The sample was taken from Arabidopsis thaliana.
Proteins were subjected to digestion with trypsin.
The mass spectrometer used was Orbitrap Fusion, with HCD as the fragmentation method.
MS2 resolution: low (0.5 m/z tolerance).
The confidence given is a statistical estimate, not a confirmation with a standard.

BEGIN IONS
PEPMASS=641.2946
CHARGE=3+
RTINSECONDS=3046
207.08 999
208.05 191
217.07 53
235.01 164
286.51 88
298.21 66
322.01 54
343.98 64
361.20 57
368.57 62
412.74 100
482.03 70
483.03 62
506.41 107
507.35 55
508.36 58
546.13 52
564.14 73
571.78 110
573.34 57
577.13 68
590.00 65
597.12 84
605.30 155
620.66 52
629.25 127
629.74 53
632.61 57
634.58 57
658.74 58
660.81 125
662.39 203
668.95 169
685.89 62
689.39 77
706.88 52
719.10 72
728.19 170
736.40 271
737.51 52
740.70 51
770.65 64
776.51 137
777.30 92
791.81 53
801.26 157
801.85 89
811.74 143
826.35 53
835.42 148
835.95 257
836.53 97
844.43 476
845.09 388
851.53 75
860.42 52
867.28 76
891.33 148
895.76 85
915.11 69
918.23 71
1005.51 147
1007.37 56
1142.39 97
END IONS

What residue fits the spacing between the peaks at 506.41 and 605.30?
The separation is 98.89, consistent with valine (V) at residue mass 99.07.

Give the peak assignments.
207.08 [a2] | 217.07 [b2-H2O] | 235.01 [b2] | 322.01 [b3] | 506.41 [y4] | 571.78 [y11^2+] | 605.30 [y5] | 629.25 [y12^2+] | 662.39 [y6] | 685.89 [y13^2+] | 736.40 [y14^2+] | 776.51 [y8] | 801.26 [y15^2+] | 835.42 [y16-H2O^2+] | 844.43 [y16^2+] | 891.33 [y9] | 1005.51 [y10] | 1142.39 [y11]

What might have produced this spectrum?
SFSETLDHNDGGGVMSLR 0.99

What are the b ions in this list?
b2 and b3.

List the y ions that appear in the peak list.
y4, y5, y6, y8, y9, y10, y11, y12, y13, y14, y15 and y16.

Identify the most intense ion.
m/z 207.08 = a2; the first 2 residues (SF), charge 1+, minus CO.

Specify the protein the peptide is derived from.
Cytochrome P450 81D1 (CYP81D1, Q9FG65), residues 60 to 77 (shared; other genes: 2).